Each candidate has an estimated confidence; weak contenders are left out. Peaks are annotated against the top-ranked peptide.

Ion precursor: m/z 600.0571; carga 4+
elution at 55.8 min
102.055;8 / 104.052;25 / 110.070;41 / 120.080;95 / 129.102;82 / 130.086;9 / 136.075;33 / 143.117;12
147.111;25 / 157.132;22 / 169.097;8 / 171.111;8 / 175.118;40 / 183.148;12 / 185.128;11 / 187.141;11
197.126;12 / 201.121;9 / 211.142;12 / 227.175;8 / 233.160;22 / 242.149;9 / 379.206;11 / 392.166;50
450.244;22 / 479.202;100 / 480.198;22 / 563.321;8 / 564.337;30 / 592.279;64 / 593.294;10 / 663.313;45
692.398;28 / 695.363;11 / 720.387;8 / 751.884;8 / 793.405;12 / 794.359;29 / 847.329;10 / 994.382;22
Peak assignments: [(102.055, "immonium E"), (104.052, "immonium M"), (120.080, "immonium F"), (157.132, "internal AL-CO"), (175.118, "y1"), (185.128, "internal AL"), (201.121, "internal LS"), (211.142, "b2-NH3"), (242.149, "internal LQ"), (392.166, "y3"), (479.202, "y4"), (592.279, "y5"), (663.313, "y6"), (695.363, "b11^2"), (793.405, "b13-H2O^2"), (794.359, "y7")]
Best hit: KVLQMLRDEFELTMALSGC(+57.02)R, strong
Mods: carbamidomethylation on C19 | Calculated monoisotopic mass: 2396.2014 Da | Share of listed intensity explained: 54% | Bonds covered: 7 of 19 | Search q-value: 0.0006 | Measured neutral mass: 2396.199 Da

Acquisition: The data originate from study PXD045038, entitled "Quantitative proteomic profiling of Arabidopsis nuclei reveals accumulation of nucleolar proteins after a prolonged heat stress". Taxon: Arabidopsis thaliana. Experimental condition: strain: Col-0; material: seedling nuclei; time: 15-day-old seedlings; medium: MS medium with 1% sucrose; extract: nuclear protein extract. For digestion, trypsin was used. Note that the instrument was Q Exactive Plus.